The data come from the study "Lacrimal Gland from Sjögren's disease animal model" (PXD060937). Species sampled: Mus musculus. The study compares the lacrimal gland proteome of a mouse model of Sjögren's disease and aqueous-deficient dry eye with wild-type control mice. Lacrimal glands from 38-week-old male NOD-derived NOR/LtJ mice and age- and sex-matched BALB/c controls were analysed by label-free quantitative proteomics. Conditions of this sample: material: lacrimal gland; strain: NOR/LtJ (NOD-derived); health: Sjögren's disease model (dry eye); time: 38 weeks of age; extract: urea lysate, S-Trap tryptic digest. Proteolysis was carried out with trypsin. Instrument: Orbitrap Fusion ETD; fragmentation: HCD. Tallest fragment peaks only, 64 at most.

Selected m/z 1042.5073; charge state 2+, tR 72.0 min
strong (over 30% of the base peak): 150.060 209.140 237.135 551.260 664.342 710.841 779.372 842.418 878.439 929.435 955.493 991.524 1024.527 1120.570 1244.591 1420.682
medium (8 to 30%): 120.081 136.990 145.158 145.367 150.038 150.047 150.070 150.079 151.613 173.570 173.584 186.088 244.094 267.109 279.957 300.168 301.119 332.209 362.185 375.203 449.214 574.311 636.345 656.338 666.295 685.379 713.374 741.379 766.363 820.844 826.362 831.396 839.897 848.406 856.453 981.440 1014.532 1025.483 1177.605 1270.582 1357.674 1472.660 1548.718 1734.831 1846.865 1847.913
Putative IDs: {"HVIN[Deamidated]FDLPSDIEEYVHR": "weak"}
Observed mass: 2083.000 Da
Identified fragments: Imm-F at 120.081, a(2) at 209.140, b(2) at 237.135, b(3)-H2O at 332.209, y(4) at 574.311, b(9) at 1024.527, y(10) at 1244.591, y(11) at 1357.674, y(14) at 1734.831, y(15) at 1847.913